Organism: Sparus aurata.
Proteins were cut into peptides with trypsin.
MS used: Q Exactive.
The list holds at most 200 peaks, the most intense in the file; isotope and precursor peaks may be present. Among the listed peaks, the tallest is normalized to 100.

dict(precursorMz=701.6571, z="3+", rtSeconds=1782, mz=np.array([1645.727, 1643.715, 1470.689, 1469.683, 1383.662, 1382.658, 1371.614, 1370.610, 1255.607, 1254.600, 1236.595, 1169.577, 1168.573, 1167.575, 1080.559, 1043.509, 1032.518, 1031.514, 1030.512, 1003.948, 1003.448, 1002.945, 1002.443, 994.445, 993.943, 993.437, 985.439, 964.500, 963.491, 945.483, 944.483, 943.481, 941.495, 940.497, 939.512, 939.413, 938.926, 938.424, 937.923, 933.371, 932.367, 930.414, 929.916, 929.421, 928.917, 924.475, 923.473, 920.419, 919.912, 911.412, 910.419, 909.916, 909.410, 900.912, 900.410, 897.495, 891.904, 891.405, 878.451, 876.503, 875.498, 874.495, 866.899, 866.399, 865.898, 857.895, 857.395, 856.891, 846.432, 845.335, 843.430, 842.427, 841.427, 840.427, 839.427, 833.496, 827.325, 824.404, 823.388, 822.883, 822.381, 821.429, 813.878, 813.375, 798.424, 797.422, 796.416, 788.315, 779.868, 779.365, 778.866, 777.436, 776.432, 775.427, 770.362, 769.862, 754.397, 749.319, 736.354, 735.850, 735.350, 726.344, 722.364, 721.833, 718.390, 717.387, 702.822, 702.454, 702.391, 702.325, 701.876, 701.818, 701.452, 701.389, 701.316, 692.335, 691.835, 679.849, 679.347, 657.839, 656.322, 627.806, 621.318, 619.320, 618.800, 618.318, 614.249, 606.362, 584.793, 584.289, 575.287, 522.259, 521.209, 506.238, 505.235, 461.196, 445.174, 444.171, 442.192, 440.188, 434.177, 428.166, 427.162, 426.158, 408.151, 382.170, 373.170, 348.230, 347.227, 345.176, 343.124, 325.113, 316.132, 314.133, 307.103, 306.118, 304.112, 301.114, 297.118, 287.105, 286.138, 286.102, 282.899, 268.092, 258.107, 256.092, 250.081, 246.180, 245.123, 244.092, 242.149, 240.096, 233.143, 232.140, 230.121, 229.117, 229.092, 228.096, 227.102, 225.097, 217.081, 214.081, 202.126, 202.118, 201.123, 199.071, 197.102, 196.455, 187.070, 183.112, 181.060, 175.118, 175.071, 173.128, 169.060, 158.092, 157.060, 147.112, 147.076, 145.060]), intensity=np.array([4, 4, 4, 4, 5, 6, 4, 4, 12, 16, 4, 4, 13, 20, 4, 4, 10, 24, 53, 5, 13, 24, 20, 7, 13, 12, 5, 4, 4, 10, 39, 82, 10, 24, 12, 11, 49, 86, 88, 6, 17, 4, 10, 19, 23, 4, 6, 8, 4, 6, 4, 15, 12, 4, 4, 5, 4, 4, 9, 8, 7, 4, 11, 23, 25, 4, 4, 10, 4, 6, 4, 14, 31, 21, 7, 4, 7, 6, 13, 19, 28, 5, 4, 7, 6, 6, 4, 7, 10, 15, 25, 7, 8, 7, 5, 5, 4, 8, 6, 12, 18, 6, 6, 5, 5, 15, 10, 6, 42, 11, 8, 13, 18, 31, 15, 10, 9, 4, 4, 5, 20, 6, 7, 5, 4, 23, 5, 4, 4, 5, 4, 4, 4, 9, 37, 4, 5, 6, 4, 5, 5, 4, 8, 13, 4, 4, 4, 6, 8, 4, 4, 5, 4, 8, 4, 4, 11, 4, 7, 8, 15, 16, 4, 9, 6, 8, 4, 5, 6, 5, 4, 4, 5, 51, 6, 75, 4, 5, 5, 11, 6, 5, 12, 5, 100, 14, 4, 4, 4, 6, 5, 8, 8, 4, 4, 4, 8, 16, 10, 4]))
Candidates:
#1 VEGSSSSSGASHSPEVLGTDGR | 0.99
Modifications: none | Molecular formula: C83H135N27O37 | Mass error: -0.8 ppm | Backbone bonds with an ion: 18 of 21 | Measured neutral mass: 2101.949 Da | Residues whose order the peaks leave open: G9-A10, G18-D20
Fragment matches: 145.060 [int. GS] | 147.076 [int. SS-CO] | 157.060 [int. SS-H2O] | 158.092 [y1-NH3] | 169.060 [int. EG-H2O] | 175.071 [int. SS] | 175.118 [y1] | 187.070 [int. EG] | 197.102 [int. SH-CO] | 199.071 [int. TD-H2O] | 201.123 [a2] | 202.126 [a2 M+1] | 217.081 [int. TD] | 225.097 [int. SH] | 227.102 [int. PE] | 229.117 [b2] | 230.121 [b2 M+1] | 232.140 [y2] | 233.143 [y2 M+1] | 286.138 [b3] | 314.133 [int. SPE] | 345.176 [a4] | 373.170 [b4] | 442.192 [b5-H2O] | 505.235 [y5] | 506.238 [y5 M+1] | 575.287 [y11-H2O 2+] | 584.289 [y11 2+] | 584.793 [y11 2+ M+1] | 618.318 [y6] | 618.800 [y12-H2O 2+] | 619.320 [y6 M+1] | 627.806 [y12 2+] | 691.835 [y14 2+] | 692.335 [y14 2+ M+1] | 717.387 [y7] | 718.390 [y7 M+1] | 726.344 [y15-H2O 2+] | 735.350 [y15 2+] | 735.850 [y15 2+ M+1] | 736.354 [y15 2+ M+2] | 769.862 [y16-H2O 2+] | 770.362 [y16-H2O 2+ M+1] | 778.866 [y16 2+] | 779.365 [y16 2+ M+1] | 779.868 [y16 2+ M+2] | 813.375 [y17-H2O 2+] | 813.878 [y17-H2O 2+ M+1] | 822.381 [y17 2+] | 822.883 [y17 2+ M+1] | 823.388 [y17 2+ M+2] | 846.432 [y8] | 856.891 [y18-H2O 2+] | 857.395 [y18-H2O 2+ M+1] | 857.895 [y18-H2O 2+ M+2] | 865.898 [y18 2+] | 866.399 [y18 2+ M+1] | 866.899 [y18 2+ M+2] | 900.410 [y19-H2O 2+] | 900.912 [y19-H2O 2+ M+1] | 909.410 [y19 2+] | 909.916 [y19 2+ M+1] | 910.419 [y19 2+ M+2] | 928.917 [y20-H2O 2+] | 929.421 [y20-H2O 2+ M+1] | 929.916 [y20-H2O 2+ M+2] | 930.414 [y20-H2O 2+ M+3] | 937.923 [y20 2+] | 938.424 [y20 2+ M+1] | 938.926 [y20 2+ M+2] | 943.481 [y9] | 944.483 [y9 M+1] | 945.483 [y9 M+2] | 993.437 [y21-H2O 2+] | 993.943 [y21-H2O 2+ M+1] | 994.445 [y21-H2O 2+ M+2] | 1002.443 [y21 2+] | 1002.945 [y21 2+ M+1] | 1003.448 [y21 2+ M+2] | 1003.948 [y21 2+ M+3] | 1030.512 [y10] | 1031.514 [y10 M+1] | 1032.518 [y10 M+2] | 1167.575 [y11] | 1168.573 [y11 M+1] | 1169.577 [y11 M+2] | 1236.595 [y12-H2O] | 1254.600 [y12] | 1255.607 [y12 M+1] | 1382.658 [y14] | 1383.662 [y14 M+1] | 1469.683 [y15] | 1470.689 [y15 M+1]